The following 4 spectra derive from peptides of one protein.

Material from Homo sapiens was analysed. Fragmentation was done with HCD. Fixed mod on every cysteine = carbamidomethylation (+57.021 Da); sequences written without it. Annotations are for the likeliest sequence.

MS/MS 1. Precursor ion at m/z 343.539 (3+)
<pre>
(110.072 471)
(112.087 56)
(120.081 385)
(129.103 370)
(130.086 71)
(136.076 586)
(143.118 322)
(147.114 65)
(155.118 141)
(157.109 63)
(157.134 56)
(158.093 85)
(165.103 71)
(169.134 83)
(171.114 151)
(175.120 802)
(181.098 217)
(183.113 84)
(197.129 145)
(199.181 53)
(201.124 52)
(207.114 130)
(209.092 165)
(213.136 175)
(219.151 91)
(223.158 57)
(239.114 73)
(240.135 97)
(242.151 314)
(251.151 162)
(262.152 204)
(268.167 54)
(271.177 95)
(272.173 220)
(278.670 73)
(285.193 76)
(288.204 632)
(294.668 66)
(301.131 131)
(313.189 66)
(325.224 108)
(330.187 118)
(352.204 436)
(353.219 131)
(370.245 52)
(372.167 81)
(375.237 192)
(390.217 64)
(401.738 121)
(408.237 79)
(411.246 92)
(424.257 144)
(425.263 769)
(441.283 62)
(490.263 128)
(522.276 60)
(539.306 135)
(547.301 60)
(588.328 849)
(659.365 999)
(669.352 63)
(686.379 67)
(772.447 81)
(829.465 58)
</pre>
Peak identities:
175.120	y1 +R
288.204	y2 +L
425.263	y3 +H
213.136	y3++
588.328	y4 +Y
294.668	y4++
659.365	y5 +A
330.187	y5++
772.447	y6 +L
829.465	y7 +G
370.245	b4
441.283	b5 +A
157.109	y1-H2O
158.093	y1-NH3
271.177	y2-NH3
408.237	y3-NH3
183.113	b2-NH3
240.135	b3-NH3
353.219	b4-NH3
424.257	b5-NH3
143.118	internal GL-CO
171.114	internal GL
223.158	internal HL-CO
242.151	internal AGL
251.151	internal HL
301.131	internal YH
313.189	internal AGLA
372.167	internal AYH
110.072	imm(H)
112.087	imm(R-NH3)
136.076	imm(Y)
Likeliest peptide: KAGLAYHLR
Reliability: almost certain
Could also be: none found

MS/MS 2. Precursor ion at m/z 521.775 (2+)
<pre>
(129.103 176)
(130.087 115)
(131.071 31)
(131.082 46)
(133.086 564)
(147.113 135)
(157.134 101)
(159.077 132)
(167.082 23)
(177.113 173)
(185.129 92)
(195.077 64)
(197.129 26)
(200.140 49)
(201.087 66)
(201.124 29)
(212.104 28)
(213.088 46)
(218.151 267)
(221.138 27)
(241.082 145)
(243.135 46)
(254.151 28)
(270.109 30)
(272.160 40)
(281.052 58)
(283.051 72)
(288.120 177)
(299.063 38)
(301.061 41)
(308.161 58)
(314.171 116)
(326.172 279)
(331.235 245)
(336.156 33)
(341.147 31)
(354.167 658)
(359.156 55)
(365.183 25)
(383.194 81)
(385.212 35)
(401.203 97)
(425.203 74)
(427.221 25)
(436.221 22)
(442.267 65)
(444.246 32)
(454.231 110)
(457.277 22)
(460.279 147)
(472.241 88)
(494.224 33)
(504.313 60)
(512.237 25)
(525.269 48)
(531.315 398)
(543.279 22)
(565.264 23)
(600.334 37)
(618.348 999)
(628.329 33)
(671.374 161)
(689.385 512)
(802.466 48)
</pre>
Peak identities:
147.113	y1 +K
218.151	y2 +A
331.235	y3 +L
460.279	y4 +E
531.315	y5 +A
618.348	y6 +S
689.385	y7 +A
802.466	y8 +L
241.082	b2 +(-17.03)-QE
354.167	b3 +L
425.203	b4 +A
512.237	b5 +S
129.103	y1-H2O
130.087	y1-NH3
200.140	y2-H2O
201.124	y2-NH3
442.267	y4-H2O
600.334	y6-H2O
671.374	y7-H2O
336.156	b3-H2O
494.224	b5-H2O
565.264	b6-H2O
213.088	a2
326.172	a3
131.082	internal AS-CO
157.134	internal LA-CO
159.077	internal AS
185.129	internal LA
201.087	internal AE
243.135	internal EL
254.151	internal LAS-H2O
270.109	internal SAE-H2O
272.160	internal LAS
288.120	internal SAE
314.171	internal ELA
359.156	internal ASAE
385.212	internal AELA
401.203	internal ELAS
Likeliest peptide: (-17.03)-QELASAELAK
Reliability: almost certain
Could also be: none found

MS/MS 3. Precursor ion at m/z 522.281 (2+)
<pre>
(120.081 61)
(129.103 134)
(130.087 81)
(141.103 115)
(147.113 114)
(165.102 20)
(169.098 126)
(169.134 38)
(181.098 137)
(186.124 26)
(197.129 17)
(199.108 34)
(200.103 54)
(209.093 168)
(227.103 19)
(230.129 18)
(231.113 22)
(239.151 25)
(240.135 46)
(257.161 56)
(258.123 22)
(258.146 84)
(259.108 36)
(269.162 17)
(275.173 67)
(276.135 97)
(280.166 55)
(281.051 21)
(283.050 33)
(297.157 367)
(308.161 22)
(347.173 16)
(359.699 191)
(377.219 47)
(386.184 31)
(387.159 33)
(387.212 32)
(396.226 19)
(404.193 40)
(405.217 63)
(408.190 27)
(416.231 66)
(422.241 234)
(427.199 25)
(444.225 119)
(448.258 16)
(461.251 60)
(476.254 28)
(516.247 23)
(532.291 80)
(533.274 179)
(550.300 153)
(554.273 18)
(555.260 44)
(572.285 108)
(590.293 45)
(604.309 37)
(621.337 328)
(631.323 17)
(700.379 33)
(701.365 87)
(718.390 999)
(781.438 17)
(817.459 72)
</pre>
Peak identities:
147.113	y1 +K
275.173	y2 +Q
422.241	y3 +F
550.300	y4 +Q
621.337	y5 +A
718.390	y6 +P
359.699	y6++
817.459	y7 +V
227.103	b2 +EP
129.103	y1-H2O
130.087	y1-NH3
257.161	y2-H2O
258.146	y2-NH3
532.291	y4-H2O
533.274	y4-NH3
701.365	y6-NH3
209.093	b2-H2O
308.161	b3-H2O
405.217	b4-H2O
476.254	b5-H2O
604.309	b6-H2O
199.108	a2
141.103	internal PA-CO
169.098	internal PA
169.134	internal PV-CO
197.129	internal PV
200.103	internal AQ
276.135	internal QF
297.157	internal PAQ
347.173	internal AQF
396.226	internal VPAQ
404.193	internal QFQ
444.225	internal PAQF
572.285	internal PAQFQ
120.081	imm(F)
Likeliest peptide: EPVPAQFQK
Reliability: almost certain
Could also be: none found

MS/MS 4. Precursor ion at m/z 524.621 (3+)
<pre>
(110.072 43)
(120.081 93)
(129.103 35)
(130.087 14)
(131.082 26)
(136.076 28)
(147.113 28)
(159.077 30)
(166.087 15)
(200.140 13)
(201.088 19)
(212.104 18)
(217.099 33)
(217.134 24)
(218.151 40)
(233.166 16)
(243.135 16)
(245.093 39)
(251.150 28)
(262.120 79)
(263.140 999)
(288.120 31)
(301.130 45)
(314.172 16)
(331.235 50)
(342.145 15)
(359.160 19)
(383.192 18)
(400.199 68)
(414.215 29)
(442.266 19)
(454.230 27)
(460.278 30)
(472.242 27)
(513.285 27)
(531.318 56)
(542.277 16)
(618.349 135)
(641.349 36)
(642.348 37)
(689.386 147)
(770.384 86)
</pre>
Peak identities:
147.113	y1 +K
218.151	y2 +A
331.235	y3 +L
460.278	y4 +E
531.318	y5 +A
618.349	y6 +S
689.386	y7 +A
263.140	b2 +VY
400.199	b3 +H
513.285	b4 +L
641.349	b5 +Q
770.384	b6 +E
129.103	y1-H2O
130.087	y1-NH3
200.140	y2-H2O
442.266	y4-H2O
131.082	internal AS-CO
159.077	internal AS
201.088	internal AE
243.135	internal EL
251.150	internal HL
288.120	internal SAE
301.130	internal YH
314.172	internal ELA
359.160	internal ASAE
414.215	internal YHL
542.277	internal YHLQ
110.072	imm(H)
136.076	imm(Y)
Likeliest peptide: VYHLQELASAELAK
Reliability: almost certain
Could also be: none found

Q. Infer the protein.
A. Zinc finger protein 512 (ZNF512, Q96ME7).

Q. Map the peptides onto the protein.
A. KAGLAYHLR (299-307), VYHLQELASAELAK (347-360), QELASAELAK (351-360), EPVPAQFQK (546-554).

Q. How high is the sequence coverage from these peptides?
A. 32 of 567 residues (6%).